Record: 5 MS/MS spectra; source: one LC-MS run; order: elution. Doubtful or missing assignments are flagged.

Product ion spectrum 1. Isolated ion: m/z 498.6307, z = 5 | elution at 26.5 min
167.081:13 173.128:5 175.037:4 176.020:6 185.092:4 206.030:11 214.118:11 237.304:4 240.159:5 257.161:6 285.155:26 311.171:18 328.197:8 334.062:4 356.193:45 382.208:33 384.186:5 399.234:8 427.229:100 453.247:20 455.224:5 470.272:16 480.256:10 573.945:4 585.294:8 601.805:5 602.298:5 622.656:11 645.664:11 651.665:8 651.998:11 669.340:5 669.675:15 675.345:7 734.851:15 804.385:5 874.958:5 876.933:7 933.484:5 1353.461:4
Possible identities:
  AAAAAAGPSPGSGPGDSPEGPEGEAPER, weak
Interpreted peaks:
214.118	b3
257.161	a4
285.155	b4
328.197	a5
356.193	b5
384.186	y3-NH3
399.234	a6
427.229	b6
455.224	y4-NH3
804.385	b11-H2O

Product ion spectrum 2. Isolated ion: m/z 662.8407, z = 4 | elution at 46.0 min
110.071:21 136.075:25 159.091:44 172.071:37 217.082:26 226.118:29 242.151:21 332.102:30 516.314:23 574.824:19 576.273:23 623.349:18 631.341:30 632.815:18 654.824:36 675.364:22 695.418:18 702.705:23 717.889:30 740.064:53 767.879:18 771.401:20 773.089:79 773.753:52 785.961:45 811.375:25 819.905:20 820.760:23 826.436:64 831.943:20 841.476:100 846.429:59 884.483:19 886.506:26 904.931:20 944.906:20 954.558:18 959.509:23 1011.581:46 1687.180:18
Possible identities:
  GNC(+57.02)VIRGTEDITSPHGIPLDLLDR, strong
Formula: C112H186N34O38S | Cleavages seen: 10 of 23 | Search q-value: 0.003 | Protein: RuvB-like 1 (RUVBL1, Q9Y265)
Interpreted peaks:
110.071	immonium H
172.071	b2
332.102	b3
516.314	y4
574.824	y10++
623.349	y11++
631.341	y5
740.064	y20+++
773.089	y21+++
826.436	y22+++
841.476	y7
954.558	y8
1011.581	y9

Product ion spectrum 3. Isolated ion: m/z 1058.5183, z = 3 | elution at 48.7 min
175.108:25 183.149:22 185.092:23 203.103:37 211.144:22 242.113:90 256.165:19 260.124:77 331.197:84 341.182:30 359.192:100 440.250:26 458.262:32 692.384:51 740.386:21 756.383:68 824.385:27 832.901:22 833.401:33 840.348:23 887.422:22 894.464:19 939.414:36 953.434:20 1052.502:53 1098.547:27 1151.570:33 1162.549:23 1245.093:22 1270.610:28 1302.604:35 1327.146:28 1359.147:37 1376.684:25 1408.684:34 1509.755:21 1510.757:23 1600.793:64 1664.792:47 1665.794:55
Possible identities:
  TTGVVLDSGDGVTHAVPIYEGFAMPHSIM(+15.99)R, moderate
  TTGVVLDSGDGVTHAVPIYEGFAM(+15.99)PHSIMR, very weak
Interpreted peaks under the best match:
175.108	a2
183.149	PI-CO internal
185.092	b2-H2O
203.103	b2
211.144	PI internal
242.113	b3-H2O
256.165	GVV internal
260.124	b3
331.197	a4
341.182	b4-H2O
359.192	b4
440.250	b5-H2O
458.262	b5
692.384	y6-CH4SO
756.383	y6
824.385	y14-NH3++
832.901	y14++
833.401	y14++ isotope
887.422	y7
894.464	y8-CH4SO
1098.547	y10-CH4SO
1162.549	y10
1509.755	b16
1510.757	b16 isotope
1600.793	y14-CH4SO
1664.792	y14
1665.794	y14 isotope

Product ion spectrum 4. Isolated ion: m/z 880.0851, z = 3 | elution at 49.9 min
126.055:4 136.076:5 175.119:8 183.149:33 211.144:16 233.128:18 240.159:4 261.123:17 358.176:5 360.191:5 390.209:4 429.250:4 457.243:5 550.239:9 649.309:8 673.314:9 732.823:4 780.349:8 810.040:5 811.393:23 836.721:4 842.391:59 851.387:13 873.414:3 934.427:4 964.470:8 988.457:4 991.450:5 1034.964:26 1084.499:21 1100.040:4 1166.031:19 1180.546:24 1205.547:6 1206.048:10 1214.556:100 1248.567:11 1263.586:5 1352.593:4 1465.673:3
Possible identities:
  LPPYVSNMDRLGDSELAMVC(+57.02)SQR, very strong
Formula: C110H180N32O37S3 | Cleavages seen: 18 of 22 | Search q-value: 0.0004 | Protein: WD repeat-containing protein 91 (WDR91, A4D1P6)
Interpreted peaks:
136.076	immonium Y
175.119	y1
183.149	a2
211.144	b2
233.128	PY-CO internal
261.123	PY internal
358.176	PPY internal
360.191	PYV internal
390.209	y3
457.243	PPYV internal
550.239	y4
649.309	y5
780.349	y6
810.040	y21+++
811.393	y14++
842.391	y22+++
851.387	y7
934.427	y16++
964.470	y8
991.450	y17++
1034.964	y18++
1084.499	y19++
1166.031	y20++
1180.546	y10
1205.547	y21-H2O++
1206.048	y21-NH3++
1214.556	y21++
1352.593	y12
1465.673	y13

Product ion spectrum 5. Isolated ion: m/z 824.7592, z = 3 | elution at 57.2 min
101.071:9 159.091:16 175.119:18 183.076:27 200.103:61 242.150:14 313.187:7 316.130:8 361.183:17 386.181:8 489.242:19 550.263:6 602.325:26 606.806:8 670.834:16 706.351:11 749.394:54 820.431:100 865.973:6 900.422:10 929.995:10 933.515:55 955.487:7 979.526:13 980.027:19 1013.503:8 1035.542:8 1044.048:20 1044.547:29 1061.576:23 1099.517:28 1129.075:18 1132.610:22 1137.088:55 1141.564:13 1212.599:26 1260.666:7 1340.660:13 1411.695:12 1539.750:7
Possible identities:
  AQWEVERAELQAQIAFLQGER, very strong
Formula: C109H170N32O34 | Cleavages seen: 15 of 20 | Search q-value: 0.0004 | Protein: Striatin (STRN, O43815)
Interpreted peaks:
101.071	immonium Q
159.091	immonium W
175.119	y1
183.076	b2-NH3
200.103	b2
242.150	LQ internal
313.187	LQA internal
316.130	WE internal
361.183	y3
386.181	b3
489.242	y4
550.263	b9++
602.325	y5
606.806	b10++
670.834	b11++
706.351	b12++
749.394	y6
820.431	y7
929.995	y16++
933.515	y8
979.526	y17++
980.027	y17++ isotope
1035.542	y18-NH3++
1044.048	y18++
1044.547	y9-NH3
1061.576	y9
1099.517	b9
1132.610	y10
1137.088	y19++
1212.599	b10
1260.666	y11
1340.660	b11
1411.695	b12
1539.750	b13

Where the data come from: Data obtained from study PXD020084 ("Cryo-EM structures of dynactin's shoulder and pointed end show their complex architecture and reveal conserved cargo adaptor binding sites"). The specimen is from Homo sapiens. Digested with trypsin. Acquired on Orbitrap Fusion Lumos.